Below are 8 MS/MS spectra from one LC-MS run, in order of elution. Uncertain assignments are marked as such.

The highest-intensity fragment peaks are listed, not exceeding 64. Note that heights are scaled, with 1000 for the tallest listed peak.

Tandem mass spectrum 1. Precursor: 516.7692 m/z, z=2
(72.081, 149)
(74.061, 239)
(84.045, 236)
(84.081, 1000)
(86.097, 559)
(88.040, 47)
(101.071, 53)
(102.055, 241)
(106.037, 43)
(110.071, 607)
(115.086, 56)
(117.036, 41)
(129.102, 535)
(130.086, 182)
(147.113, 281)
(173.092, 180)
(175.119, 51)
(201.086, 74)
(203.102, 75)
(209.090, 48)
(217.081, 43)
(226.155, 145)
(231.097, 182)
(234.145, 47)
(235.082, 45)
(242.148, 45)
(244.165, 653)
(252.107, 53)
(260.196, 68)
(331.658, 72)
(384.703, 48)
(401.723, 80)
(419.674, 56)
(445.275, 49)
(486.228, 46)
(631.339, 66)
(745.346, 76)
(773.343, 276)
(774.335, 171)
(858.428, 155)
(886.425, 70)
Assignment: TEEREQIK (0.50)
Explained peaks:
147.11: y1
260.20: y2
401.72: y6^2+
231.10: b2
773.34: b6
886.43: b7
129.10: y1-H2O
130.09: y1-NH3
74.06: a1
203.10: a2
745.35: a6
858.43: a7
84.05: imm E-H2O
84.08: imm K-NH3
86.10: imm L/I
101.07: imm Q
102.06: imm E

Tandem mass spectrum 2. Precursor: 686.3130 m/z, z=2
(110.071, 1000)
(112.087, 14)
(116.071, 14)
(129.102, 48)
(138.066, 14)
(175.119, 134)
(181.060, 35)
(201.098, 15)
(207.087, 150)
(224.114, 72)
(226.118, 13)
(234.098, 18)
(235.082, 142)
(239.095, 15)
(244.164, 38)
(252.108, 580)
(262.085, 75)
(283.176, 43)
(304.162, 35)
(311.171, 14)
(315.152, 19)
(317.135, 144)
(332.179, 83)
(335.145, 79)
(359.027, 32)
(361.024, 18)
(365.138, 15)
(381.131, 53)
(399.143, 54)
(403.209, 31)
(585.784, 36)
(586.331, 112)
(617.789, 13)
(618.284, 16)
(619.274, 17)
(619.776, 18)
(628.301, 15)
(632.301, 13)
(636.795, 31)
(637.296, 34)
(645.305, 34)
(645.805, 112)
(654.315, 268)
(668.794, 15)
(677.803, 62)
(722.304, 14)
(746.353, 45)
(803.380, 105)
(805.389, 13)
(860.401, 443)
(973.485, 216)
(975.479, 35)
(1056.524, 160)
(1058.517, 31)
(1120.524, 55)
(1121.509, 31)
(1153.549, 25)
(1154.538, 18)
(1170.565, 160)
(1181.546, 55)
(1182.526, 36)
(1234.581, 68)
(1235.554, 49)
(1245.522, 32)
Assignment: HNM(ox)LGGC(cam)PK(cam)ER (0.70)
Explained peaks:
175.12: y1
304.16: y2
586.33: y4
746.35: y5
803.38: y6
860.40: y7
973.49: y8
1120.52: y9
617.79: y10^2+
252.11: b2
399.14: b3
1056.52: y9-CH4SO
1170.57: y10-CH4SO
585.78: y10-CH4SO^2+
234.10: b2-H2O
235.08: b2-NH3
335.15: b3-CH4SO
381.13: b3-H2O
722.30: b7-CH4SO
224.11: a2
654.32: precursor-CH4SO^2+
677.80: precursor-NH3^2+
262.09: NM(ox) internal
283.18: PK(cam) internal
110.07: imm H
112.09: imm R-NH3

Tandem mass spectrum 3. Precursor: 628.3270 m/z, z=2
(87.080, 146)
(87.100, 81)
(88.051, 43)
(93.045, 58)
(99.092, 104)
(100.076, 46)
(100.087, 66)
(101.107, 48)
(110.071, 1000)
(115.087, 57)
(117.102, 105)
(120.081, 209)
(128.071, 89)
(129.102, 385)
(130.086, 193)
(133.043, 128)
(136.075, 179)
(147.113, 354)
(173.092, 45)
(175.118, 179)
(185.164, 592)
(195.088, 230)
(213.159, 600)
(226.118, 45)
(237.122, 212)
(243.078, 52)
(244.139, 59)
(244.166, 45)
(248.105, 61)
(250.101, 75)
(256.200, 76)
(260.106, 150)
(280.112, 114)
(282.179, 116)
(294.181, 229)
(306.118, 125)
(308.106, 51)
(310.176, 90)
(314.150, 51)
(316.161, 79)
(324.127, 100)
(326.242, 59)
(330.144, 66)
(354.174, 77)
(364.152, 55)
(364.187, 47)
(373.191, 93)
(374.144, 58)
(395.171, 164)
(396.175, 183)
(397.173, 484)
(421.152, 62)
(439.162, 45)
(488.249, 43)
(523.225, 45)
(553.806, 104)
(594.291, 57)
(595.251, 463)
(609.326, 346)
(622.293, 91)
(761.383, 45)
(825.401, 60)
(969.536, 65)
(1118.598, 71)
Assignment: HGEAQVKIW(diox)R (0.70)
Explained peaks:
175.12: y1
1118.60: y9
195.09: b2
324.13: b3
395.17: b4
523.23: b5
622.29: b6
306.12: b3-H2O
101.11: imm K
110.07: imm H

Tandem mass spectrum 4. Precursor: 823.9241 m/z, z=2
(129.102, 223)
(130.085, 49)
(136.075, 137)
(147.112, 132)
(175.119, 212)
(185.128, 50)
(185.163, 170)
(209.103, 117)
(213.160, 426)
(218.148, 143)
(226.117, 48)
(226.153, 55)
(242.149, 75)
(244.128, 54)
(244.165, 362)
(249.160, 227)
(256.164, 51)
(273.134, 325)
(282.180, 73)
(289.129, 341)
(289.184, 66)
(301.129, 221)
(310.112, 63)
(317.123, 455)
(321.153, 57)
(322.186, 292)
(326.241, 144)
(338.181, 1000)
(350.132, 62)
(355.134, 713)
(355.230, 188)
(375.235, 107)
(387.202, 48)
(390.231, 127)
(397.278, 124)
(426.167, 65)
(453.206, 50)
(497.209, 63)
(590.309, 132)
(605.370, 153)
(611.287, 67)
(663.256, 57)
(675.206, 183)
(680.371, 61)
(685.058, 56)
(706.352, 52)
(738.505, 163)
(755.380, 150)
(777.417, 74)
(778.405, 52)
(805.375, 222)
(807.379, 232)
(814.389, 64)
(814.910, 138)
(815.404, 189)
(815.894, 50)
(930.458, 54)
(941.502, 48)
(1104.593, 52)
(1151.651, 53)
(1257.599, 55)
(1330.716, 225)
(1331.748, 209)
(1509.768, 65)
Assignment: unidentified

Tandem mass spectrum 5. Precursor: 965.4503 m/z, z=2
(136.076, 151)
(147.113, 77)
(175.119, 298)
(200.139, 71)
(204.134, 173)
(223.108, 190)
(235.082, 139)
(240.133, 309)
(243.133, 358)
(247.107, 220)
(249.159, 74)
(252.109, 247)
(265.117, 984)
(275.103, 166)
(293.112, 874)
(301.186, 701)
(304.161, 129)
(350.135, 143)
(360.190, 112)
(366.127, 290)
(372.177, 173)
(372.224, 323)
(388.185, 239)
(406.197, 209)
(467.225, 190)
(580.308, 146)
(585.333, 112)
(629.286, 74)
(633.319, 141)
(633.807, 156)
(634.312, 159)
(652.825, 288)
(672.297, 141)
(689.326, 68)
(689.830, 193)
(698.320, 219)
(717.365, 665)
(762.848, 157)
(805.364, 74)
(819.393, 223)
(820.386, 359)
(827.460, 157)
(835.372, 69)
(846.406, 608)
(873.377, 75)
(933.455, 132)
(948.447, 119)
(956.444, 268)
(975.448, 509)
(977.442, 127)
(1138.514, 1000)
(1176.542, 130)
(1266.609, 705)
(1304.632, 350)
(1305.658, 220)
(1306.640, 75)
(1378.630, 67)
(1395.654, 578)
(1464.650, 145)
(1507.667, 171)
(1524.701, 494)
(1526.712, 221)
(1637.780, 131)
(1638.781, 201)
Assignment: EYLEEKYEEHLYER (0.99)
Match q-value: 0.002
Explained peaks:
175.12: y1
304.16: y2
467.23: y3
580.31: y4
717.37: y5
846.41: y6
975.45: y7
1138.51: y8
1266.61: y9
633.81: y9^2+
1395.65: y10
698.32: y10^2+
1524.70: y11
762.85: y11^2+
1637.78: y12
819.39: y12^2+
293.11: b2
406.20: b3
1378.63: y10-NH3
689.33: y10-H2O^2+
1507.67: y11-NH3
275.10: b2-H2O
388.19: b3-H2O
805.36: b12-NH3^2+
265.12: a2
956.44: precursor-H2O^2+
243.13: LE internal
372.18: LEE internal
136.08: imm Y
634.31: y9^2+ M+1
1638.78: y12 M+1

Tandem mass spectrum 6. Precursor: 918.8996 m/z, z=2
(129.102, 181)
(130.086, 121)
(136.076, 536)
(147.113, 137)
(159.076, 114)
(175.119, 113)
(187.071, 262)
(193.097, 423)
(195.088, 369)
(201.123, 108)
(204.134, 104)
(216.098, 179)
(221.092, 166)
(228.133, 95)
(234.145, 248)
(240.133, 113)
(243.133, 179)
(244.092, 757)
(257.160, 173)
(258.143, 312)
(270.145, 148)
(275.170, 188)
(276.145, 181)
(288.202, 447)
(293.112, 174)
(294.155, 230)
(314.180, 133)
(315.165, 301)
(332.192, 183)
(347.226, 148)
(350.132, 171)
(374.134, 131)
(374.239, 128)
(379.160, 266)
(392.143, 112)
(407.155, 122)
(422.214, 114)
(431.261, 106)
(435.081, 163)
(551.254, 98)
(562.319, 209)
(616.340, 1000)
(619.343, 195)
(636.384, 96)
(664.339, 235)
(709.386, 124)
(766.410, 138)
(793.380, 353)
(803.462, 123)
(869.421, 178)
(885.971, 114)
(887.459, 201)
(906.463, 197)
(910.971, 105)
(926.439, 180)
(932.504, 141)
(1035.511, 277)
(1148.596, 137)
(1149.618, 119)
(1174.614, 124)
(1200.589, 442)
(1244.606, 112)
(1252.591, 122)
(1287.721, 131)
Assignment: DAGYE(cam)FDIC(cam)FTSVQK (0.70)
Explained peaks:
147.11: y1
275.17: y2
374.24: y3
562.32: y5
709.39: y6
869.42: y7
1244.61: y10
187.07: b2
244.09: b3
407.16: b4
129.10: y1-H2O
130.09: y1-NH3
257.16: y2-H2O
258.14: y2-NH3
159.08: a2
216.10: a3
379.16: a4
315.17: SVQ internal
136.08: imm Y

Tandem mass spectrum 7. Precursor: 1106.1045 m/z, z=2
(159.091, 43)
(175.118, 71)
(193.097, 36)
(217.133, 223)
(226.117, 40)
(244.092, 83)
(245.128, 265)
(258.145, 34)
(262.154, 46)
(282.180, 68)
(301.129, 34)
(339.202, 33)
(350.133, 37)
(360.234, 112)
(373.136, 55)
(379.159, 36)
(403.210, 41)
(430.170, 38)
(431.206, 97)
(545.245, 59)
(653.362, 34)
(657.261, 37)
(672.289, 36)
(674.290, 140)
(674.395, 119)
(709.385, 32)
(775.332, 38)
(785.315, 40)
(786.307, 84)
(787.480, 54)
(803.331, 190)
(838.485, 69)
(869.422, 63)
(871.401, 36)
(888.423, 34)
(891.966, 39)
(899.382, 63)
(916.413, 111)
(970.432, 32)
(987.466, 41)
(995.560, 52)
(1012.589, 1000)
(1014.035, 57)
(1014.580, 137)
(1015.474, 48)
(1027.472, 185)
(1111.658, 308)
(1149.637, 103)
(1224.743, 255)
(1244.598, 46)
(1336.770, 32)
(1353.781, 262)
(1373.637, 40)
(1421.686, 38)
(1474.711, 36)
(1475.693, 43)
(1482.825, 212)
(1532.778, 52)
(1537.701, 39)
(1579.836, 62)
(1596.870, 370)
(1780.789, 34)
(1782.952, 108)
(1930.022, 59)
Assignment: ALPFWNEEIVPQIK(cam)EGKR (0.50) / ALPFWNEEIVPQIKEGK(cam)R (0.15) / ALPFWNEEIVPQIKE(cam)GKR (0.10)
The peaks do not settle the modification site.
Explained peaks under the best match:
175.12: y1
360.23: y3
674.40: y5
787.48: y6
1012.59: y8
1111.66: y9
1224.74: y10
1353.78: y11
1482.83: y12
1596.87: y13
1782.95: y14
891.97: y14^2+
1930.02: y15
1014.04: y16^2+
282.18: b3
987.47: b8
995.56: y8-NH3
1336.77: y11-NH3
1579.84: y13-NH3
970.43: b8-NH3
217.13: PF-CO internal
226.12: PQ internal
244.09: NE internal
245.13: PF internal
301.13: WN internal
339.20: PQI internal
373.14: NEE internal
430.17: WNE internal
431.21: PFW internal
653.36: PQIK(cam)E internal
674.29: PFWNE internal
803.33: PFWNEE internal
159.09: imm W

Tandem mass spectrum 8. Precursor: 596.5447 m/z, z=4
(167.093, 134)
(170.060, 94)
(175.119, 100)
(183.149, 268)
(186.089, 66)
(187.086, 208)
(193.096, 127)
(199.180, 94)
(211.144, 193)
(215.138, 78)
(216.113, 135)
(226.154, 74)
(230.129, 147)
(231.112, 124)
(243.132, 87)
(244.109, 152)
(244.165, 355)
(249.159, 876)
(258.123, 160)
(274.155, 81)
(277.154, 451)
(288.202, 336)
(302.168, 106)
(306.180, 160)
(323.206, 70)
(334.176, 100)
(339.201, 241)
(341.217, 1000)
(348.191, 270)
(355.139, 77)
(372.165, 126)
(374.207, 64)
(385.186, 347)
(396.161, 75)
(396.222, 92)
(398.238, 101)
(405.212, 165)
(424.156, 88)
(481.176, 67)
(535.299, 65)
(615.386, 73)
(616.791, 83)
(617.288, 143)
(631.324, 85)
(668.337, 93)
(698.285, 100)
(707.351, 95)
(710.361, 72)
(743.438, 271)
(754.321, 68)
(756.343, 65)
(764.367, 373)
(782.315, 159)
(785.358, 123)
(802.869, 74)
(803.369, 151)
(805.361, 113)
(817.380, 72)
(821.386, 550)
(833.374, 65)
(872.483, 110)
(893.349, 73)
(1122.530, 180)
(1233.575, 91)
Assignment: YIAWPLQGWQATFGGGDH(cam)PPK (0.75)
Explained peaks:
244.17: y2
341.22: y3
535.30: y4
707.35: y6
764.37: y7
821.39: y8
277.15: b2
348.19: b3
631.32: b5
226.15: y2-H2O
323.21: y3-H2O
1122.53: y11-H2O
249.16: a2
183.15: PL-CO internal
211.14: PL internal
216.11: GW-CO internal
230.13: AW-CO internal
244.11: GW internal
258.12: AW internal
339.20: PLQ internal
372.17: QGW internal
396.22: PLQG internal
424.16: GGDH(cam) internal
710.36: PLQGWQ internal

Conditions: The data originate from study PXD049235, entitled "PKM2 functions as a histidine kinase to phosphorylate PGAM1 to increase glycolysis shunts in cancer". Source species: Homo sapiens. The study asks how PGAM1 activity is upregulated in tumour cells and shows that PKM2 acts as a histidine kinase that phosphorylates PGAM1 at H11, which requires prior Src-mediated Y119 phosphorylation. PGAM1 immunoprecipitated from A549 cells, SDS-PAGE, in-gel reduction, alkylation and trypsin/chymotrypsin digestion; nano-LC C18 (Easy-nLC 1200) on Q Exactive, positive mode, data-dependent HCD, m/z 300-1800. Proteins were proteolysed with trypsin. The instrument was Q Exactive HF, and the fragmentation method was HCD.